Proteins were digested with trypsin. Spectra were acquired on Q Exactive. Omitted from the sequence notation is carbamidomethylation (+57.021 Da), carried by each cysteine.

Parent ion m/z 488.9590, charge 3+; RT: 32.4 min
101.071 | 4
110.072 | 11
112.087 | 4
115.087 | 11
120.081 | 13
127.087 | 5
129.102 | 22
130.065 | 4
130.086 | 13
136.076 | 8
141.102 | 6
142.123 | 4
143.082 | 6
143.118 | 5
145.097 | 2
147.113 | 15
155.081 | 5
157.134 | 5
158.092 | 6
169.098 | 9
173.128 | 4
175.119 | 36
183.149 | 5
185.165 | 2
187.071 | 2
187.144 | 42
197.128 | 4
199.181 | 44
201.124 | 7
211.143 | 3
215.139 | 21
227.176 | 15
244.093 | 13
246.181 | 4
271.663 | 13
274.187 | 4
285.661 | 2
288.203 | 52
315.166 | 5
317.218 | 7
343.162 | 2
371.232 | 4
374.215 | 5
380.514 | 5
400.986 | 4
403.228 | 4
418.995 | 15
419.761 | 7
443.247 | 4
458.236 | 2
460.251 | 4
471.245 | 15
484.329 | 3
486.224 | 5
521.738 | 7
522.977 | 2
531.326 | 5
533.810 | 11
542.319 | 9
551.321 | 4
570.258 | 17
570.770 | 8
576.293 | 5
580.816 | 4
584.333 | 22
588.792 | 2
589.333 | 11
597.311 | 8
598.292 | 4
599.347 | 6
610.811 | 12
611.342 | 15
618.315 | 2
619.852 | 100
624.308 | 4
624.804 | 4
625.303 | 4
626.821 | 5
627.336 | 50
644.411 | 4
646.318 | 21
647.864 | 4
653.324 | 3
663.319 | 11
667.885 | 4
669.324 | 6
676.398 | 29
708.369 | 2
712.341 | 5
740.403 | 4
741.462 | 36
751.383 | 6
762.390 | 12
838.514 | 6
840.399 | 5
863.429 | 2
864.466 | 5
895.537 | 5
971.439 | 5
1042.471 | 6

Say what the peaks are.
175.119 y(1) +R, 740.403 y(6), 533.810 y(9)^2 +GIR, 584.333 y(10)^2 +T, 619.852 y(11)^2 +A, 676.398 y(12)^2 +L, 227.176 b(2) +LL, 158.092 y(1)-NH3, 611.342 y(11)-NH3^2, 667.885 y(12)-NH3^2, 199.181 a(2), 110.072 immonium H, 112.087 immonium R-NH3

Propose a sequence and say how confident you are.
LLATGIRHDLISR
How sure: secure, 99%
Alternatives: none in contention
Further peaks fit a co-eluting peptide: RAGWVGPPLKDIR [z=3] - 288.203 y(2), 403.228 y(3), 471.245 b(4), 531.326 y(4), 627.336 b(6), 644.411 y(5), 741.462 y(6), 838.514 y(7), 895.537 y(8)